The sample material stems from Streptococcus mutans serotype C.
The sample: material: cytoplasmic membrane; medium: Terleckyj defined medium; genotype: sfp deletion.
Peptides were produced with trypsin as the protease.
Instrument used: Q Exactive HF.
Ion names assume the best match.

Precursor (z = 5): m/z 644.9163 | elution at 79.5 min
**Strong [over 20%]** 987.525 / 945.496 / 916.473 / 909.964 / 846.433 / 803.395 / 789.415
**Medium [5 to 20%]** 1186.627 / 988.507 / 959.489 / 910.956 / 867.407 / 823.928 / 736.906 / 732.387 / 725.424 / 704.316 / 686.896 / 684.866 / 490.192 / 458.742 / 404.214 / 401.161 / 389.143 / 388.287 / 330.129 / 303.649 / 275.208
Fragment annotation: 275.208 is y2; 388.287 is y3; 1186.627 is y11; 736.906 is y14++; 823.928 is y16++; 909.964 is y18++; 959.489 is y19++; 389.143 is b3; 490.192 is b4; 330.129 is internal DVD; 401.161 is internal ADVD
Call: SDWTQADVDALTVGDSSTGKGGDNLNEVLKK, high
Modified residues: none | Elemental formula: C135H218N38O53 | Monoisotopic mass: 3219.5531 Da | Explained intensity: 28% | Bonds covered: 9 of 30 | Taxon: Streptococcus mutans | Stretches of unproven order: S1-W3, Q5-T12, G14-D15, T18-K20, G21-V28